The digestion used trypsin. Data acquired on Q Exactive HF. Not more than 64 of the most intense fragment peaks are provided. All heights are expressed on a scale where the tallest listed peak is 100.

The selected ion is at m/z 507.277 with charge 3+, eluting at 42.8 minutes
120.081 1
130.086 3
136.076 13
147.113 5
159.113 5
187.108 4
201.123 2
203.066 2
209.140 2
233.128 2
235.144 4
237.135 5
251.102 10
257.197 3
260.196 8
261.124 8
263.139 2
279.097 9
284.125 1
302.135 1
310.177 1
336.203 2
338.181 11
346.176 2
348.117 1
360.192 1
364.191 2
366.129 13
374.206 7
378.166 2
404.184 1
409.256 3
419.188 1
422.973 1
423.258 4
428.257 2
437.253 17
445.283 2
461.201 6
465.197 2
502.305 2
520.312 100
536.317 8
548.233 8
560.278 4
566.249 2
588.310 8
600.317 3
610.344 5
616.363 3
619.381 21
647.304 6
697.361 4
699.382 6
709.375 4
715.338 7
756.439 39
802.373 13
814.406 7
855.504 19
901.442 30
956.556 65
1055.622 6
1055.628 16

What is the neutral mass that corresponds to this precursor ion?
1518.809 Da, where the mass equals 3 times (m/z − 1.00728).

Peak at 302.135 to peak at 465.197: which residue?
It works out to 163.062, which fits tyrosine (Y) (residue mass 163.063).

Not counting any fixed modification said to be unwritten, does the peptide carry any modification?
None.

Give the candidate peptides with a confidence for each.
VSDYVTVHVPYIK
P(correct): 0.99

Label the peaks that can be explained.
y1-NH3 130.086 | Imm-Y 136.076 | y1 147.113 | a2 159.113 | b2 187.108 | int(VT) 201.123 | int(SD) 203.066 | int(VH-CO) 209.140 | int(PY-CO) 233.128 | int(YV-CO) 235.144 | int(VH) 237.135 | int(DY-CO) 251.102 | y2 260.196 | int(PY) 261.124 | int(YV) 263.139 | int(DY) 279.097 | b3-H2O 284.125 | b3 302.135 | int(VHV) 336.203 | int(TVH) 338.181 | int(SDY-H2O) 348.117 | int(VPY) 360.192 | int(SDY) 366.129 | int(PYI) 374.206 | int(DYV) 378.166 | y3 423.258 | y7^2 428.257 | int(VTVH) 437.253 | b4 465.197 | y4-H2O 502.305 | y4 520.312 | y5 619.381 | b6-H2O 647.304 | y6 756.439 | y7 855.504 | b8 901.442 | y8 956.556 | y9 1055.622

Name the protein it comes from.
Phosphoglycerate dehydrogenase (CHLRE_07g344550v5, A0A2K3DKU5), residues 291 to 303; number of other genes with the same peptide: 1.

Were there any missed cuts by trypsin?
No site was missed.

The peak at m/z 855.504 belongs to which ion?
The peak at m/z 855.504 belongs to y7, i.e. the last 7 residues (VHVPYIK), charge 1+.

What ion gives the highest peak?
m/z 520.312 is identified as y4, representing the last 4 residues (PYIK), charge 1+.